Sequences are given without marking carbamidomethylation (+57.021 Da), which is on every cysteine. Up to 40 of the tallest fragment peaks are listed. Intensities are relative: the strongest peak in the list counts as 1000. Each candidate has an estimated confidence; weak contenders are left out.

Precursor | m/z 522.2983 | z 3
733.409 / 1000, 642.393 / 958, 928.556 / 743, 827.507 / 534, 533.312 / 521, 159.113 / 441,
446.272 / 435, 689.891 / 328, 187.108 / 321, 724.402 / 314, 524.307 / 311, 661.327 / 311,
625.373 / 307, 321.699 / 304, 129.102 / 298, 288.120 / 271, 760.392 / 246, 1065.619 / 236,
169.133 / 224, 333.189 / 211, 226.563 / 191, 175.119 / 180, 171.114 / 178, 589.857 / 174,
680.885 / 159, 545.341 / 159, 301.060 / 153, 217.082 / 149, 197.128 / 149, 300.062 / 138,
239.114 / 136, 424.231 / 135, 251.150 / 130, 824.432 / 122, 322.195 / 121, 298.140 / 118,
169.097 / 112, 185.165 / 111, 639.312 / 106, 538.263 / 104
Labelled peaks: [(175.12, "y1"), (333.19, "y3"), (446.27, "y4"), (545.34, "y5"), (642.39, "y6"), (321.70, "y6(2+)"), (827.51, "y8"), (928.56, "y9"), (1065.62, "y10"), (533.31, "y10(2+)"), (589.86, "y11(2+)"), (625.37, "y12(2+)"), (689.89, "y13(2+)"), (733.41, "y14(2+)"), (187.11, "b2"), (524.31, "y10-18(2+)"), (680.89, "y13-18(2+)"), (724.40, "y14-18(2+)"), (169.10, "b2-18"), (298.14, "b3-18"), (159.11, "a2"), (169.13, "int(PV-28)"), (197.13, "int(PV)"), (217.08, "int(SE)"), (239.11, "int(HT)"), (251.15, "int(LH)"), (288.12, "int(SEA)"), (424.23, "int(HTGK)")]
Candidate sequences:
#1 VSEALHTGKPVIASR: confident, 99%
Modifications: none; Formula: C68H117N21O21; Calculated mass: 1563.8733 Da; Explained intensity: 81%; Backbone bonds with an ion: 12 of 14; Measured neutral mass: 1563.873 Da

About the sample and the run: organism=Fomitopsis pinicola. Digest: trypsin. Tandem mass spectra were obtained on Orbitrap Exploris 480.